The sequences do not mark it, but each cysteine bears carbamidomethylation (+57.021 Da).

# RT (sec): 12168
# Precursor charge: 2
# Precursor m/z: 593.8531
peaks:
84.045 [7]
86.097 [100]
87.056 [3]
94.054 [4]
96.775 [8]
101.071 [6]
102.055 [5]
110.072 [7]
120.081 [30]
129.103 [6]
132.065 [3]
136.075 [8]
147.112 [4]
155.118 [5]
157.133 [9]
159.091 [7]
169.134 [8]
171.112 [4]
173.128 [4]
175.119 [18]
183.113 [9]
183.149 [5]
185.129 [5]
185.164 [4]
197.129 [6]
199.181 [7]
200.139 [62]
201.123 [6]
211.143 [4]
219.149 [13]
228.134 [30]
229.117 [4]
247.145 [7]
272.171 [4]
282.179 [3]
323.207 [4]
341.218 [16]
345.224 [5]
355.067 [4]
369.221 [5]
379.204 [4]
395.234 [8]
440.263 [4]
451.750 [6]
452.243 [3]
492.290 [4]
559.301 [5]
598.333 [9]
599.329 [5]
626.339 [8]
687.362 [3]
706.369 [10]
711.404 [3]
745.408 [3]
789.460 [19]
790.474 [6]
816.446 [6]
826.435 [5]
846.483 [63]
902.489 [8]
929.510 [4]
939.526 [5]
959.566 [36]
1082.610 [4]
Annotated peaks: Imm-L/I = 86.10, a1 = 87.06, Imm-F = 120.08, int(LG) = 171.11, int(SL-28) = 173.13, y1 = 175.12, int(SL-18) = 183.11, a2 = 200.14, int(SL) = 201.12, b2 = 228.13, b3-18 = 323.21, b3 = 341.22, y3 = 379.20, y7(2+) = 395.23, y4 = 492.29, y7 = 789.46, b8-18 = 790.47, y8 = 846.48, y9 = 959.57
Candidates:
1. NLLGPSLLGFR (prob. 99%)
PTMs: none
Elemental formula: C55H91N15O14
Theoretical neutral mass: 1185.6870 Da
Precursor mass error: +3.9 ppm
Explained intensity: 63%
Cleavages seen: 6 of 10
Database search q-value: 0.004
Order not fixed by the main ion series: N1-L2, P5-L7, G9-F10

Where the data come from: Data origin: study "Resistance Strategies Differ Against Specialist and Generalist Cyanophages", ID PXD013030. The sample: organism: Synechococcus; treatment: cyanophage infection. Protease: trypsin. Fragment spectra were generated by HCD and measured on Q Exactive.